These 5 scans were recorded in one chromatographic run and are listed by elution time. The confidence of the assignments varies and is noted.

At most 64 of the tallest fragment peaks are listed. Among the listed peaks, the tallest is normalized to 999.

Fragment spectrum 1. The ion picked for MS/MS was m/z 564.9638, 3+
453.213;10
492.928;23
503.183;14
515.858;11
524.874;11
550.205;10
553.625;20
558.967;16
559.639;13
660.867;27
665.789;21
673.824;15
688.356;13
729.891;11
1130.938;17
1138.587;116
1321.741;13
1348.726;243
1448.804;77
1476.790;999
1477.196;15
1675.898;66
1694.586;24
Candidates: no peptide assigned
Observed mass: 1691.870 Da

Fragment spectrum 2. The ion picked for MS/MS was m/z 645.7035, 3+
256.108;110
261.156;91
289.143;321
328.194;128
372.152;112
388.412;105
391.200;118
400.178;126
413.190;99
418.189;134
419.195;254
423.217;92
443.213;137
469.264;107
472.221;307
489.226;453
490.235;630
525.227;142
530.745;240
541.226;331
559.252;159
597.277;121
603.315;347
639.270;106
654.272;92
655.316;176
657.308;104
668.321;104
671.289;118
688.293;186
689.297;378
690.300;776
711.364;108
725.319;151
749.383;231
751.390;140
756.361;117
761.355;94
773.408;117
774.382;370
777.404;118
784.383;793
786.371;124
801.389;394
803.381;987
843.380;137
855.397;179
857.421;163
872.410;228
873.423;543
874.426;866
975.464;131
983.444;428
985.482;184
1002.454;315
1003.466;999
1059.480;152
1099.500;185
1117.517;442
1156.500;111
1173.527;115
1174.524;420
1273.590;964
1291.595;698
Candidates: none found
Observed mass: 1934.089 Da

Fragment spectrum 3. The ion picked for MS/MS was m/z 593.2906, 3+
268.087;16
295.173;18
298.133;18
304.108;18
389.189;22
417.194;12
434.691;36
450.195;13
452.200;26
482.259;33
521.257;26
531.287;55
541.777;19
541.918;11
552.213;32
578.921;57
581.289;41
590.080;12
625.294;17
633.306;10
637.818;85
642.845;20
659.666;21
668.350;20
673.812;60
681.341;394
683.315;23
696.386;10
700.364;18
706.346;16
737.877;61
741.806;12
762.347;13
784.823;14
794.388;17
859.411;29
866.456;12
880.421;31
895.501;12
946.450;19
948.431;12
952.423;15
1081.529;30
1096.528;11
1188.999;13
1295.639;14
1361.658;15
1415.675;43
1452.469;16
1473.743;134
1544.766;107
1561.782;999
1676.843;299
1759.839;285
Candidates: {"TDSISSLKDYWSTFK": "99%"}
Calculated mass: 1776.8570 Da
Share of listed intensity explained: 61%
Bond coverage: 7 of 14
Observed mass: 1776.850 Da
Termini: one end was not made by the enzyme
Order not shown by the fragments: S6-Y10, S12-K15
Annotation: y4 (482.26), y5 +W (668.35), y10^2 (637.82), y11 +S (1361.66), y11^2 (681.34), y12^2 +I (737.88), y13 +S (1561.78), y14 +D (1676.84), b3 +TDS (304.11), b4 +I (417.19), y13-NH3 (1544.77), b12-H2O^2 (683.32)

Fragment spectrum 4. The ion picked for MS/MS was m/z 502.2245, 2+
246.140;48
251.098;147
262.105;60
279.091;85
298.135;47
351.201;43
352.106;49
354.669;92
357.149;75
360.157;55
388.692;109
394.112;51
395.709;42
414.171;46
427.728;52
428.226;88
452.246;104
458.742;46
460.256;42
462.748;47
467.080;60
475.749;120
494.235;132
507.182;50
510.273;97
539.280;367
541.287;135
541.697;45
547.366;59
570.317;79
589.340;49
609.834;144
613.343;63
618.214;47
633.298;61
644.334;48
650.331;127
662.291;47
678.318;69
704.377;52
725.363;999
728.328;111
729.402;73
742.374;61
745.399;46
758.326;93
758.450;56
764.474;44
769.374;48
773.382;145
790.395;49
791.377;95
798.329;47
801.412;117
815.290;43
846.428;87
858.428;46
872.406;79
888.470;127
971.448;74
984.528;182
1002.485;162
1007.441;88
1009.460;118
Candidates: {"DYWSTFKG": "98%"}
Calculated mass: 1002.4447 Da
Share of listed intensity explained: 28%
Bond coverage: 4 of 7
Observed mass: 1002.434 Da
Termini: one end was not made by the enzyme
Order not shown by the fragments: D1-Y2, F6-G8
Annotation: y3 +FKG (351.20), y4 +T (452.25), y5 +S (539.28), y6 +W (725.36), y6-NH3^2 (354.67), a2 (251.10)

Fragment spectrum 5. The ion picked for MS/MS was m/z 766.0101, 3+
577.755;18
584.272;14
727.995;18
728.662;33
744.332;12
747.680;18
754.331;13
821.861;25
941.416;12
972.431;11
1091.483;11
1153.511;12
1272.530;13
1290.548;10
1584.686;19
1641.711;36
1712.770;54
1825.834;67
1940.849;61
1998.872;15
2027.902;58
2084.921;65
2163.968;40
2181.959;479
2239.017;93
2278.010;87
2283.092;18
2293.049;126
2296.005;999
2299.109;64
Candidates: {"GGPGSDLAGFFHPDGPEYSSSSK": "99%"}
Calculated mass: 2295.0080 Da
Share of listed intensity explained: 82%
Bond coverage: 12 of 22
Observed mass: 2295.008 Da
Termini: one end was not made by the enzyme
Order not shown by the fragments: P13-D14, G15-K23
Annotation: y9 (941.42), y11 +PD (1153.51), y12 +H (1290.55), y14 +FF (1584.69), y15 +G (1641.71), y16 +A (1712.77), y17 +L (1825.83), y18 +D (1940.85), y19 +S (2027.90), y20 +G (2084.92), y21 +P (2181.96), y21^2 (1091.48), y21^3 (728.00), y22 +G (2239.02), b7 (584.27), y12-H2O (1272.53), y21-H2O (2163.97), parent (2296.01)

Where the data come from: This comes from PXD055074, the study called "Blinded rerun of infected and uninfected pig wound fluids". Sampled organism(s): Sus scrofa domesticus. Enzyme: trypsin. Instrument: timsTOF HT.